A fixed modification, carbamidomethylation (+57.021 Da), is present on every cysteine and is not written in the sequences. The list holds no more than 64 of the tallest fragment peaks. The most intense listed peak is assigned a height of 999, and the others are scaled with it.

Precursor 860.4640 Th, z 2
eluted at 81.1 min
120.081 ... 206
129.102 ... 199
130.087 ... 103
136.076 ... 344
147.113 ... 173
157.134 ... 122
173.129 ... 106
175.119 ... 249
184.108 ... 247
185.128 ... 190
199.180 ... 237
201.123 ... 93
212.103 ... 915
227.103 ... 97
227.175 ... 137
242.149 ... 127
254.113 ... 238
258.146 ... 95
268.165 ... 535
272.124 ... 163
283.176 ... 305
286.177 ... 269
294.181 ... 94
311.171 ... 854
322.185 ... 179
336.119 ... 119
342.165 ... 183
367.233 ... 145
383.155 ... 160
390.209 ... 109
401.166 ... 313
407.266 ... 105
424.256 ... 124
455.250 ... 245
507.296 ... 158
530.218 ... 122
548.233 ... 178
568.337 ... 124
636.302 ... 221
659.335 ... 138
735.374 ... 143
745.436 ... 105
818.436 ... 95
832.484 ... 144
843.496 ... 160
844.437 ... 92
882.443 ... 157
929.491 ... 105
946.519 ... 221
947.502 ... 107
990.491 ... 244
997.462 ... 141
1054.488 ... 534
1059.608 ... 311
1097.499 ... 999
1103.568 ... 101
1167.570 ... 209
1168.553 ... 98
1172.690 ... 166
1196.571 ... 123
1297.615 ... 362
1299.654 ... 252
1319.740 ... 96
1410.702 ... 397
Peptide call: (+42.01)-TQEFILNSPTVTSIK
Confidence in the match: fairly high, 85%
PTMs: acetylation on the N-terminus
Elemental formula: C77H126N18O26
Calculated mass: 1718.9091 Da
Error: +2.5 ppm
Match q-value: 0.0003
Measured neutral mass: 1718.913 Da
Peak labels:
120.081 ... 206 F immonium
129.102 ... 199 y1-H2O
130.087 ... 103 y1-NH3
136.076 ... 344 ?
147.113 ... 173 y1
157.134 ... 122 ?
173.129 ... 106 ?
175.119 ... 249 ?
184.108 ... 247 ?
185.128 ... 190 ?
199.180 ... 237 ?
201.123 ... 93 ?
212.103 ... 915 ?
227.103 ... 97 ?
227.175 ... 137 ?
242.149 ... 127 ?
254.113 ... 238 b2-H2O
258.146 ... 95 ?
268.165 ... 535 ?
272.124 ... 163 b2
283.176 ... 305 ?
286.177 ... 269 ?
294.181 ... 94 ?
311.171 ... 854 ?
322.185 ... 179 ?
336.119 ... 119 ?
342.165 ... 183 ?
367.233 ... 145 ?
383.155 ... 160 b3-H2O
390.209 ... 109 ?
401.166 ... 313 b3
407.266 ... 105 ?
424.256 ... 124 ?
455.250 ... 245 ?
507.296 ... 158 ?
530.218 ... 122 b4-H2O
548.233 ... 178 b4
568.337 ... 124 ?
636.302 ... 221 ?
659.335 ... 138 ?
735.374 ... 143 ?
745.436 ... 105 y7
818.436 ... 95 ?
832.484 ... 144 y8
843.496 ... 160 ?
844.437 ... 92 ?
882.443 ... 157 ?
929.491 ... 105 y9-NH3
946.519 ... 221 y9
947.502 ... 107 ?
990.491 ... 244 ?
997.462 ... 141 ?
1054.488 ... 534 ?
1059.608 ... 311 y10
1097.499 ... 999 ?
1103.568 ... 101 ?
1167.570 ... 209 ?
1168.553 ... 98 ?
1172.690 ... 166 y11
1196.571 ... 123 ?
1297.615 ... 362 ?
1299.654 ... 252 ?
1319.740 ... 96 y12
1410.702 ... 397 ?

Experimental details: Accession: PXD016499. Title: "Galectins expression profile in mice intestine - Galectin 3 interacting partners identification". The sample was sourced from Mus musculus. Sample details: strain: C57BL/6; material: jejunum enterocytes. The digest was prepared with trypsin. For these spectra the fragmentation method was HCD.